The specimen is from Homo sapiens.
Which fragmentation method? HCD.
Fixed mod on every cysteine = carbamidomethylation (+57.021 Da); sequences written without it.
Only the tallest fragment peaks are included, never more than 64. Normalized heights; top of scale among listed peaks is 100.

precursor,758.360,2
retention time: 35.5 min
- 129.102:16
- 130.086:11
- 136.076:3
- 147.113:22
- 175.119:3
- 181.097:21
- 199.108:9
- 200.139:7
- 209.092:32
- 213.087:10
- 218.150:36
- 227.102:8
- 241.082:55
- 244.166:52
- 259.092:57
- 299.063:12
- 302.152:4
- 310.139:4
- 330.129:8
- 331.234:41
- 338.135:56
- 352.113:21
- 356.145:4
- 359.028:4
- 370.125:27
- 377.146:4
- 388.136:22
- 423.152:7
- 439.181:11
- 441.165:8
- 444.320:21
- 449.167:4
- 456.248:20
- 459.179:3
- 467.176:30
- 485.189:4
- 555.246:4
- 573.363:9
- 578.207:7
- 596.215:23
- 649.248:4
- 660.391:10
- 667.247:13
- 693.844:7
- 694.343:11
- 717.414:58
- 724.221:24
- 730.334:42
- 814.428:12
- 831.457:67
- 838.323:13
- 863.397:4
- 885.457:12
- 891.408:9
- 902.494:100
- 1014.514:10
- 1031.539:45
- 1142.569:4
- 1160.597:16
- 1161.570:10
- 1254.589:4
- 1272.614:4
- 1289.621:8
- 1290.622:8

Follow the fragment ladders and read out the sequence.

Given a precursor m/z of 758.360 and a charge of 2+, the neutral mass equals 1514.705 Da.

Starting from water plus a proton (19.018), the y series reads from the C-terminus:
y1 147.113: +128.095 = K
y2 218.150: +71.037 = A
y3 331.234: +113.084 = L/I
y4 444.320: +113.086 = L/I
y5 573.363: +129.043 = E
y6 660.391: +87.028 = S
y7 717.414: +57.023 = G
y8 831.457: +114.043 = N
y9 902.494: +71.037 = A
y10 1031.539: +129.045 = E
y12 1289.621: +258.082 = maybe E + E
From: last y ion; to: whole peptide (MH+); difference: 226.09 = a gap that may be E + P (this step gives no order)

b ions, from the N-terminus, starting at a proton (1.007):
b2 227.102: +226.095 = a gap that may be E + P (this step gives no order)
b3 356.145: +129.043 = E
b4 485.189: +129.044 = E

Reading, N- to C-terminus: {226.095}EEEANGSELLAK (unresolved stretches are given as masses). Each L may be isoleucine.

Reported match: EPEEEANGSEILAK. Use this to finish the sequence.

Gap 226.095 -> EP (226.095)
Whole peptide: calculated 1514.710 Da, measured 1514.705.

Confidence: 99%
Annotation: y1-H2O 129.102 | y1-NH3 130.086 | y1 147.113 | a2 199.108 | y2-H2O 200.139 | b2-H2O 209.092 | y2 218.150 | b2 227.102 | int(EE-H2O) 241.082 | int(EE) 259.092 | int(EEA) 330.129 | y3 331.234 | b3-H2O 338.135 | b3 356.145 | int(EEE-H2O) 370.125 | int(EEE) 388.136 | y4 444.320 | b4-H2O 467.176 | b4 485.189 | y5 573.363 | b5-H2O 596.215 | y6 660.391 | y13²⁺ 693.844 | y13²⁺ isotope 694.343 | y7 717.414 | y8-NH3 814.428 | y8 831.457 | b8-H2O 838.323 | y9 902.494 | y10-NH3 1014.514 | y10 1031.539 | y11-H2O 1142.569 | y12 1289.621 | y12 isotope 1290.622